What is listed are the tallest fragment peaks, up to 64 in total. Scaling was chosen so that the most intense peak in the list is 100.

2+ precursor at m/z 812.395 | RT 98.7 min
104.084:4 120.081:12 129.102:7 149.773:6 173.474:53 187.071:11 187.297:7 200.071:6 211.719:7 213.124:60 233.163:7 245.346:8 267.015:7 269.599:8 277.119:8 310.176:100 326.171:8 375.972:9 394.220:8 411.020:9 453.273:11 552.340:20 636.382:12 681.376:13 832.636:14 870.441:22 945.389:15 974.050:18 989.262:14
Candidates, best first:
  DLPILEVEEM(+15.99)EPPP, 90%
Modifications: oxidation on M10
Monoisotopic mass: 1622.7749 Da
Intensity explained: 44%
Backbone bonds with an ion: 5 of 13
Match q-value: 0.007
Species: Homo sapiens
Neutral mass: 1622.775 Da
Stretches of unproven order: D1-P3, V7-E11
Peak assignments: y2 = 213.124, y3 = 310.176, b3 = 326.171, int. PILE = 453.273, b5 = 552.340, b6 = 681.376

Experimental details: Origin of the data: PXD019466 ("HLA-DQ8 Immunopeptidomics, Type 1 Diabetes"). Sample from Homo sapiens. The peptides were not produced by a protease digestion step. Instrument | Orbitrap Fusion.